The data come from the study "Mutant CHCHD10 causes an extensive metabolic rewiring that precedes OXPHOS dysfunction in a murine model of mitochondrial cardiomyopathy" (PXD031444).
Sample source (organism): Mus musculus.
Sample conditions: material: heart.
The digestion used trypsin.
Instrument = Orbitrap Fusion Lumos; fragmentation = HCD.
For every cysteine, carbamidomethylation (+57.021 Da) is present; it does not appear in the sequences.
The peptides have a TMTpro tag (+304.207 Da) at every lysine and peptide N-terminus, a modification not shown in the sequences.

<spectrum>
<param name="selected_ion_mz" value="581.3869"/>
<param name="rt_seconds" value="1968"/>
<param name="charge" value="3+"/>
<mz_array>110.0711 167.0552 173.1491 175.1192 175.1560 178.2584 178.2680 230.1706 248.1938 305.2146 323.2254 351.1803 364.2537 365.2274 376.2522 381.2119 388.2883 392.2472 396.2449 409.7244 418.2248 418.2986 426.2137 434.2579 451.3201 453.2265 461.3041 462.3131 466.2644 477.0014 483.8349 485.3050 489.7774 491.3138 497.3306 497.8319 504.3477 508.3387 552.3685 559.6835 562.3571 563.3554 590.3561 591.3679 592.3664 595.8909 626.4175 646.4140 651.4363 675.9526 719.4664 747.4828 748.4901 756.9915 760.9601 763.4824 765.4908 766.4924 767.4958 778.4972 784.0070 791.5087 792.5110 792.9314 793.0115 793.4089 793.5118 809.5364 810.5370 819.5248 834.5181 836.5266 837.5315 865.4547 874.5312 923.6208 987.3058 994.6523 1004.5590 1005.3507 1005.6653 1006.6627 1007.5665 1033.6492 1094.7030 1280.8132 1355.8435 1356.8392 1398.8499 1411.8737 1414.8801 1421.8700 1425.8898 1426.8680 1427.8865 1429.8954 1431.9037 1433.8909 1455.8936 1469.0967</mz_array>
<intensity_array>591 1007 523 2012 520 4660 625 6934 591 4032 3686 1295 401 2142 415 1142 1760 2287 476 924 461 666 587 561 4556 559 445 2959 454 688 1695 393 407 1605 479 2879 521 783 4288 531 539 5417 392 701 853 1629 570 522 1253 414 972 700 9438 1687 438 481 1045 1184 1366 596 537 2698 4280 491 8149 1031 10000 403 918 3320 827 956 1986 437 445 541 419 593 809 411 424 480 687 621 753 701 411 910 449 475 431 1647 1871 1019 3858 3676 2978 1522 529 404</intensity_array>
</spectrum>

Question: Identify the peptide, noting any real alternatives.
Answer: SVKAPVTK
Conf.: 0.99
Could also be: none close

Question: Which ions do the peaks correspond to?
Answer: 305.2146 [whole tag], 364.2537 [a1], 392.2472 [b1], 451.3201 [y1], 462.3131 [b3^2], 491.3138 [b2], 497.8319 [b4^2], 552.3685 [y2], 595.8909 [b6^2], 626.4175 [y6^2], 646.4140 [b7^2], 651.4363 [y3], 675.9526 [y7^2], 748.4901 [y4], 819.5248 [y5], 923.6208 [b3], 994.6523 [b4]

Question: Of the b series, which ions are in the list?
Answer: b1, b2, b3, b4, b6 and b7.

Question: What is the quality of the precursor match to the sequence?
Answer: Error +6.0 ppm vs. calculated m/z 581.3834.

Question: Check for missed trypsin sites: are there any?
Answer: Missed cleavage count: 1; located after K3.